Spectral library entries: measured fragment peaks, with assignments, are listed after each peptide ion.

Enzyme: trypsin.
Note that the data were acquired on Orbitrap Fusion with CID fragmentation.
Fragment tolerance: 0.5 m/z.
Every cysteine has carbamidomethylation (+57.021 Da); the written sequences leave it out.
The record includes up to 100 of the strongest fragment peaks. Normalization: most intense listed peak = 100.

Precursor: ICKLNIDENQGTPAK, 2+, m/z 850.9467
m/z=297.33 | int=20
m/z=315.23 | int=46 | ann=y3
m/z=357.89 | int=17
m/z=395.24 | int=17
m/z=402.27 | int=13 | ann=b3
m/z=413.51 | int=15
m/z=449.32 | int=14
m/z=454.15 | int=13
m/z=473.31 | int=14 | ann=y5
m/z=486.09 | int=12
m/z=489.21 | int=12
m/z=494.11 | int=34
m/z=497.38 | int=18 | ann=b4-H2O
m/z=498.15 | int=12
m/z=515.36 | int=58 | ann=b4
m/z=516.44 | int=22 | ann=b4 M+1
m/z=531.06 | int=13
m/z=532.51 | int=23
m/z=576.42 | int=18
m/z=584.44 | int=10
m/z=609.39 | int=49
m/z=618.39 | int=10
m/z=621.27 | int=15
m/z=628.98 | int=30
m/z=655.27 | int=25
m/z=666.86 | int=18
m/z=686.70 | int=35
m/z=687.43 | int=15
m/z=697.33 | int=32
m/z=713.00 | int=25
m/z=714.56 | int=91 | ann=y13++
m/z=715.62 | int=22
m/z=735.31 | int=41
m/z=740.48 | int=19
m/z=741.29 | int=19
m/z=742.47 | int=68 | ann=b6
m/z=743.27 | int=10 | ann=b6 M+1
m/z=745.74 | int=12
m/z=748.70 | int=18
m/z=754.92 | int=12
m/z=762.37 | int=15
m/z=773.22 | int=22
m/z=778.04 | int=17
m/z=778.68 | int=22
m/z=783.68 | int=14
m/z=786.52 | int=22
m/z=787.36 | int=11
m/z=790.67 | int=20
m/z=794.83 | int=11
m/z=797.54 | int=11
m/z=799.09 | int=26
m/z=801.53 | int=37
m/z=803.04 | int=11
m/z=815.34 | int=17
m/z=816.09 | int=10
m/z=823.15 | int=11
m/z=824.73 | int=66
m/z=826.44 | int=22 | ann=y8-H2O
m/z=827.38 | int=13 | ann=y8-H2O M+1
m/z=828.81 | int=41
m/z=830.12 | int=12
m/z=832.01 | int=48
m/z=832.79 | int=14
m/z=833.44 | int=66
m/z=834.43 | int=24
m/z=838.91 | int=52
m/z=841.52 | int=34 | ann=parent-H2O++
m/z=842.85 | int=28
m/z=868.47 | int=18
m/z=872.30 | int=29
m/z=892.35 | int=11
m/z=898.92 | int=11
m/z=918.57 | int=24
m/z=921.74 | int=17
m/z=926.59 | int=24
m/z=927.57 | int=23
m/z=959.54 | int=100 | ann=y9
m/z=960.57 | int=16 | ann=y9 M+1
m/z=984.73 | int=16
m/z=995.71 | int=20
m/z=1054.08 | int=10
m/z=1068.93 | int=28
m/z=1072.58 | int=49 | ann=y10
m/z=1073.73 | int=29 | ann=y10 M+1
m/z=1089.50 | int=11
m/z=1101.70 | int=19
m/z=1159.75 | int=26
m/z=1168.73 | int=25
m/z=1174.52 | int=10
m/z=1186.65 | int=81 | ann=y11
m/z=1187.87 | int=70
m/z=1229.67 | int=15
m/z=1299.76 | int=63 | ann=y12
m/z=1300.73 | int=45 | ann=y12 M+1
m/z=1351.41 | int=23
m/z=1386.67 | int=49 | ann=b12
m/z=1387.82 | int=23 | ann=b12 M+1
m/z=1392.68 | int=10
m/z=1412.83 | int=10
m/z=1428.60 | int=10
Posterior probability: 99%

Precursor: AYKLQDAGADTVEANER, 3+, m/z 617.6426
m/z=297.07 | int=8
m/z=304.17 | int=13 | ann=y2
m/z=359.23 | int=10 | ann=y6++
m/z=363.20 | int=8 | ann=b3
m/z=374.06 | int=7
m/z=401.26 | int=9
m/z=417.09 | int=8
m/z=418.23 | int=37 | ann=y3
m/z=458.37 | int=21 | ann=y8-H2O++ or b4-H2O
m/z=459.77 | int=13 | ann=b9++
m/z=468.29 | int=10
m/z=489.25 | int=92 | ann=y4
m/z=490.25 | int=16 | ann=y4 M+1
m/z=493.36 | int=6
m/z=502.32 | int=8
m/z=511.23 | int=7
m/z=515.51 | int=9
m/z=516.47 | int=14
m/z=517.45 | int=17 | ann=b10++
m/z=522.44 | int=8
m/z=524.94 | int=6
m/z=531.23 | int=11 | ann=y10++
m/z=533.47 | int=9
m/z=539.22 | int=8
m/z=541.31 | int=10
m/z=555.38 | int=7
m/z=556.27 | int=12
m/z=557.46 | int=12
m/z=558.52 | int=18
m/z=559.40 | int=15
m/z=563.85 | int=13
m/z=565.11 | int=10
m/z=567.93 | int=60 | ann=b11++
m/z=568.95 | int=18
m/z=572.95 | int=19
m/z=574.12 | int=6
m/z=579.53 | int=8
m/z=582.39 | int=16
m/z=583.28 | int=9
m/z=584.31 | int=6
m/z=585.55 | int=28
m/z=586.42 | int=11
m/z=587.25 | int=14
m/z=589.22 | int=13
m/z=594.57 | int=18
m/z=595.64 | int=13
m/z=598.03 | int=6
m/z=599.18 | int=8
m/z=600.16 | int=100
m/z=601.16 | int=36
m/z=602.60 | int=15
m/z=603.40 | int=23
m/z=604.32 | int=23 | ann=b5
m/z=605.83 | int=36
m/z=607.62 | int=8
m/z=608.61 | int=93 | ann=b12-H2O++
m/z=609.52 | int=21
m/z=649.45 | int=18
m/z=652.68 | int=7
m/z=660.24 | int=10
m/z=672.61 | int=7
m/z=673.31 | int=9
m/z=674.15 | int=10
m/z=675.34 | int=9
m/z=680.08 | int=7
m/z=681.95 | int=27 | ann=b13++
m/z=683.18 | int=6
m/z=699.32 | int=7 | ann=y6-H2O
m/z=707.36 | int=6
m/z=717.36 | int=81 | ann=y6
m/z=718.48 | int=14 | ann=y6 M+1
m/z=719.34 | int=14
m/z=726.95 | int=6
m/z=735.48 | int=7
m/z=736.80 | int=8
m/z=738.45 | int=6
m/z=744.89 | int=11 | ann=y14++
m/z=755.39 | int=6
m/z=758.28 | int=8
m/z=763.51 | int=6
m/z=790.38 | int=11 | ann=b7
m/z=791.38 | int=7 | ann=b7 M+1
m/z=799.81 | int=8
m/z=800.67 | int=11
m/z=803.04 | int=6
m/z=808.69 | int=8
m/z=818.07 | int=14
m/z=819.45 | int=28
m/z=820.41 | int=13
m/z=830.31 | int=10
m/z=847.37 | int=10 | ann=b8
m/z=915.45 | int=7 | ann=y8-H2O
m/z=918.41 | int=20 | ann=b9
m/z=933.51 | int=15 | ann=y8
m/z=948.44 | int=13
m/z=1005.54 | int=6
m/z=1033.49 | int=8 | ann=b10
m/z=1061.52 | int=8 | ann=y10
m/z=1134.48 | int=10 | ann=b11
m/z=1135.55 | int=7 | ann=b11 M+1
Posterior probability: 99%

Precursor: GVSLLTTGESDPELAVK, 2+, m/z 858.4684
m/z=329.16 | int=12 | ann=a4
m/z=353.22 | int=15
m/z=411.27 | int=9
m/z=430.21 | int=26 | ann=y4 or y8++
m/z=436.16 | int=12
m/z=440.18 | int=13
m/z=452.42 | int=10
m/z=470.23 | int=24 | ann=b5
m/z=472.22 | int=10
m/z=488.06 | int=10
m/z=506.18 | int=8
m/z=525.27 | int=12
m/z=542.22 | int=11
m/z=543.17 | int=12
m/z=553.27 | int=9 | ann=b6-H2O
m/z=571.26 | int=28 | ann=b6
m/z=575.22 | int=9
m/z=613.57 | int=8
m/z=636.57 | int=13
m/z=654.32 | int=39 | ann=b7-H2O
m/z=656.43 | int=82 | ann=y6
m/z=657.35 | int=15 | ann=y6 M+1
m/z=665.12 | int=8
m/z=672.13 | int=16
m/z=684.39 | int=8
m/z=693.57 | int=9
m/z=710.45 | int=11
m/z=711.55 | int=10
m/z=712.29 | int=15
m/z=714.71 | int=11
m/z=721.20 | int=8
m/z=727.45 | int=20
m/z=751.36 | int=18
m/z=755.21 | int=10
m/z=756.57 | int=12
m/z=766.48 | int=10
m/z=770.48 | int=8
m/z=771.52 | int=84 | ann=y7
m/z=772.40 | int=10 | ann=y7 M+1
m/z=777.73 | int=10
m/z=783.62 | int=13
m/z=791.60 | int=11
m/z=805.41 | int=9
m/z=811.12 | int=20
m/z=816.94 | int=13
m/z=820.56 | int=19
m/z=823.40 | int=34
m/z=824.69 | int=20
m/z=825.56 | int=31
m/z=826.54 | int=11
m/z=827.76 | int=15
m/z=830.70 | int=19
m/z=831.69 | int=34
m/z=836.77 | int=31
m/z=840.49 | int=68 | ann=b9-H2O
m/z=841.40 | int=56
m/z=842.25 | int=20
m/z=844.25 | int=13
m/z=845.41 | int=10
m/z=847.26 | int=21
m/z=849.37 | int=43 | ann=parent-H2O++
m/z=874.92 | int=24
m/z=909.54 | int=9
m/z=927.40 | int=12 | ann=b10-H2O
m/z=934.85 | int=9
m/z=945.56 | int=21 | ann=b10
m/z=955.09 | int=12
m/z=980.63 | int=9
m/z=983.37 | int=17
m/z=987.54 | int=45 | ann=y9
m/z=988.44 | int=13 | ann=y9 M+1
m/z=989.74 | int=12
m/z=1011.33 | int=13
m/z=1042.18 | int=14
m/z=1043.30 | int=9
m/z=1044.49 | int=100 | ann=y10
m/z=1045.59 | int=62 | ann=y10 M+1
m/z=1046.71 | int=10
m/z=1060.52 | int=22 | ann=b11
m/z=1061.64 | int=27
m/z=1076.53 | int=9
m/z=1081.66 | int=11
m/z=1113.69 | int=13
m/z=1123.18 | int=10
m/z=1145.58 | int=72 | ann=y11
m/z=1146.46 | int=33 | ann=y11 M+1
m/z=1147.92 | int=9
m/z=1163.93 | int=19
m/z=1166.88 | int=11
m/z=1246.63 | int=66 | ann=y12
m/z=1247.63 | int=45 | ann=y12 M+1
m/z=1323.59 | int=10
m/z=1359.61 | int=19 | ann=y13
m/z=1360.70 | int=13 | ann=y13 M+1
m/z=1399.94 | int=9
m/z=1429.70 | int=9
m/z=1470.83 | int=13 | ann=b15
m/z=1471.95 | int=9 | ann=b15 M+1
m/z=1569.79 | int=30 | ann=b16
m/z=1570.94 | int=9 | ann=b16 M+1
Posterior probability: 99%

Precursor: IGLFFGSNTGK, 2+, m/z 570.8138
m/z=204.21 | int=3 | ann=y2
m/z=233.18 | int=5
m/z=239.24 | int=9
m/z=261.14 | int=4
m/z=273.12 | int=3
m/z=284.19 | int=19 | ann=b3
m/z=285.23 | int=4
m/z=305.23 | int=3 | ann=y3
m/z=318.19 | int=14
m/z=386.23 | int=10
m/z=387.29 | int=3
m/z=403.33 | int=32 | ann=a4
m/z=404.35 | int=5
m/z=419.22 | int=4 | ann=y4
m/z=429.30 | int=5
m/z=430.23 | int=3
m/z=431.30 | int=22 | ann=b4
m/z=432.28 | int=5 | ann=b4 M+1
m/z=437.32 | int=6
m/z=456.97 | int=3
m/z=462.24 | int=3
m/z=465.24 | int=15
m/z=466.29 | int=3
m/z=485.01 | int=3
m/z=485.96 | int=21 | ann=y9++
m/z=488.08 | int=3
m/z=498.76 | int=3
m/z=506.31 | int=10 | ann=y5
m/z=509.28 | int=3
m/z=514.39 | int=7
m/z=516.44 | int=6
m/z=521.68 | int=3
m/z=526.06 | int=3
m/z=526.79 | int=3
m/z=530.90 | int=2
m/z=532.31 | int=3
m/z=533.42 | int=13
m/z=534.61 | int=17
m/z=535.43 | int=3
m/z=538.55 | int=6
m/z=540.24 | int=3
m/z=541.43 | int=4
m/z=543.63 | int=3
m/z=545.84 | int=6
m/z=546.78 | int=3
m/z=548.11 | int=5
m/z=549.34 | int=3
m/z=550.32 | int=25
m/z=551.36 | int=8
m/z=552.66 | int=8
m/z=553.48 | int=9
m/z=554.23 | int=4
m/z=556.09 | int=22
m/z=557.13 | int=3
m/z=558.08 | int=7
m/z=558.85 | int=8
m/z=559.84 | int=18
m/z=560.90 | int=5
m/z=561.74 | int=22 | ann=parent-H2O++
m/z=562.37 | int=25
m/z=563.35 | int=75 | ann=y6
m/z=564.32 | int=15 | ann=y6 M+1
m/z=578.23 | int=4
m/z=583.57 | int=4
m/z=621.25 | int=3
m/z=635.43 | int=6 | ann=b6
m/z=636.93 | int=3
m/z=644.69 | int=2
m/z=663.43 | int=7
m/z=664.33 | int=3
m/z=667.47 | int=3
m/z=676.44 | int=3
m/z=680.19 | int=3
m/z=683.40 | int=3
m/z=689.61 | int=2
m/z=692.25 | int=10
m/z=693.34 | int=3
m/z=700.62 | int=3
m/z=704.28 | int=3
m/z=709.43 | int=3
m/z=710.43 | int=100 | ann=y7
m/z=711.41 | int=31 | ann=y7 M+1
m/z=712.40 | int=6
m/z=714.37 | int=3
m/z=722.24 | int=3
m/z=731.96 | int=2
m/z=742.00 | int=4
m/z=777.53 | int=3
m/z=783.38 | int=6
m/z=805.58 | int=4
m/z=806.43 | int=2
m/z=857.43 | int=67 | ann=y8
m/z=858.42 | int=22 | ann=y8 M+1
m/z=859.40 | int=3
m/z=937.51 | int=2 | ann=b9
m/z=970.52 | int=11 | ann=y9
m/z=971.48 | int=5 | ann=y9 M+1
m/z=1027.56 | int=14 | ann=y10
m/z=1028.53 | int=5 | ann=y10 M+1
m/z=1029.35 | int=3
Posterior probability: 99%